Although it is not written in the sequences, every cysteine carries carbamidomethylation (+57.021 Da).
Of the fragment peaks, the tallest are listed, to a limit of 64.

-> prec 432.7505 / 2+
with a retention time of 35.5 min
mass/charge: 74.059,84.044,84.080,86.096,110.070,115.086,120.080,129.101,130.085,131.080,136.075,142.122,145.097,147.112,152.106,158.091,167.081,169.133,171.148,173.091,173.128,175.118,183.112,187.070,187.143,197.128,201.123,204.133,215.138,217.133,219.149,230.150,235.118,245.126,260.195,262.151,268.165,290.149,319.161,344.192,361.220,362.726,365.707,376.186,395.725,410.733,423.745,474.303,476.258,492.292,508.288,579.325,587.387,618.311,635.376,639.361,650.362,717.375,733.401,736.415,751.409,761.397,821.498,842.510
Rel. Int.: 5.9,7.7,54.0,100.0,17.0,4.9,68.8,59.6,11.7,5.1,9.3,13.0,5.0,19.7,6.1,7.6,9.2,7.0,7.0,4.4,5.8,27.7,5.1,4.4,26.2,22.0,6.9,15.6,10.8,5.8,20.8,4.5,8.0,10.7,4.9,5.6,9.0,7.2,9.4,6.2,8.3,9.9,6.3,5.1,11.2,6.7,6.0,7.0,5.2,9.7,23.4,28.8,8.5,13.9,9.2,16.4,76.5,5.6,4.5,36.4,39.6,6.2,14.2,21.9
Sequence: LTAAFVSR, 0.99
Modifications: none; Chemical formula: C39H65N11O11; Precursor error: -0.1 ppm; Explained intensity: 49%; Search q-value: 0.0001; Source protein: Glycogen synthase, putative (TGME49_222800, S8FE85); Position in protein: 612-619; Residues the ladder does not order: none
Assignments: T immonium (74.059), L/I immonium (86.096), F immonium (120.080), TA-CO internal (145.097), y1-NH3 (158.091), TA internal (173.091), y1 (175.118), a2 (187.143), b2-H2O (197.128), b2 (215.138), y2-NH3 (245.126), y2 (262.151), b3-H2O (268.165), AAF internal (290.149), y3-NH3 (344.192), y3 (361.220), prec-H2O^2 (423.745), y4 (508.288), y5 (579.325), y6 (650.362), y7-H2O (733.401), y7 (751.409)

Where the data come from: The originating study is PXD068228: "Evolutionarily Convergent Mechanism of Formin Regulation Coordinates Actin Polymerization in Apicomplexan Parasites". Sampled organism(s): Toxoplasma gondii ME49. The sample: strain: ME49; extract: in-gel tryptic digest. Enzymatic digestion was performed using trypsin. The instrument in this experiment was Orbitrap Eclipse.